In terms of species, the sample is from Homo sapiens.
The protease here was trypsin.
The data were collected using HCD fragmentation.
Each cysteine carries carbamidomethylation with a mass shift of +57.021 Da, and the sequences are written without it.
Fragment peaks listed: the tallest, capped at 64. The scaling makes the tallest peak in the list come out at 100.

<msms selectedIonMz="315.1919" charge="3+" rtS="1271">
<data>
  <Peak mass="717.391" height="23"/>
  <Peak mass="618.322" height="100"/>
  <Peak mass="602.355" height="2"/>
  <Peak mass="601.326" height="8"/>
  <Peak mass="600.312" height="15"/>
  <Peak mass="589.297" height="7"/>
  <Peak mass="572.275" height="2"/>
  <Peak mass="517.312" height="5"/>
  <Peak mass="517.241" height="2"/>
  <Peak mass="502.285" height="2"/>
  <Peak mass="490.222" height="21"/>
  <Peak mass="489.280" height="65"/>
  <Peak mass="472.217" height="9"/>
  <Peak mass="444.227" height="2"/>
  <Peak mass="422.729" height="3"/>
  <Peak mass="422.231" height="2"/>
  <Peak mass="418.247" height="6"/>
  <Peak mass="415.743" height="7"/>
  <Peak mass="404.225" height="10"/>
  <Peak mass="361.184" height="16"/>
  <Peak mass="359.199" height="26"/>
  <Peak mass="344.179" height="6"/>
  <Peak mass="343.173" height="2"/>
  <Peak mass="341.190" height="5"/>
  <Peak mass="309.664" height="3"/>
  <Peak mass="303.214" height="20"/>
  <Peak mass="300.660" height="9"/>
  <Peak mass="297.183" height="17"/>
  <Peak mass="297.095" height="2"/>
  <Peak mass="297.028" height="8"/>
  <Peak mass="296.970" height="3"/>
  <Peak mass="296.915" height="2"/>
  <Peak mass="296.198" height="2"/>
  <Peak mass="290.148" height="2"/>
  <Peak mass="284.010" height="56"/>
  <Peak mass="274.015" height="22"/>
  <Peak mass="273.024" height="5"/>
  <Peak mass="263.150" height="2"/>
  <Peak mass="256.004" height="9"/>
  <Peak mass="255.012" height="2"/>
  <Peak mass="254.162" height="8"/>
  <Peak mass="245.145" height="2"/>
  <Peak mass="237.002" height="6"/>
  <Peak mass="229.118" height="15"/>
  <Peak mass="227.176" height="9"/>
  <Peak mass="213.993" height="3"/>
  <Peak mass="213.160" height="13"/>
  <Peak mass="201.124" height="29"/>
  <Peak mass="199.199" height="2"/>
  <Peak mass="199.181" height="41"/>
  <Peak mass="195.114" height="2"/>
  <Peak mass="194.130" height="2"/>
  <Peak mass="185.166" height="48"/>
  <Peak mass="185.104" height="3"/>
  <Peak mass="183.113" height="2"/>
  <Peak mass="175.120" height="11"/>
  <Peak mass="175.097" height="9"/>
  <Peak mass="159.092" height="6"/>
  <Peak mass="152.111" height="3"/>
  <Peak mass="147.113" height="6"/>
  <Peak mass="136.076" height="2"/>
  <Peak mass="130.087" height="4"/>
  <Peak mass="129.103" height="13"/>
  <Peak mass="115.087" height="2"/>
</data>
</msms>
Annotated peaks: y1 +K (147.113); y2 +R (303.214); y2++ (152.111); y3 +D (418.247); y4 +A (489.280); y4++ (245.145); y5 +E (618.322); y5++ (309.664); y6 +V (717.391); y6++ (359.199); y7++ +I (415.743); b2 +II (227.176); y1-H2O (129.103); y1-NH3 (130.087); y5-H2O (600.312); y5-H2O++ (300.660); a2 (199.181); IV-CO internal (185.166); VE-CO internal (201.124); IV internal (213.160); VE internal (229.118); ADR internal (343.173); EADR internal (472.217)
Assignment: IIVEADRK 0.99
Modifications: none; Chemical formula: C41H74N12O13; Calculated monoisotopic mass: 942.5498 Da; Mass error: +4.3 ppm; Bonds covered: 7 of 7; Order not shown by the fragments: none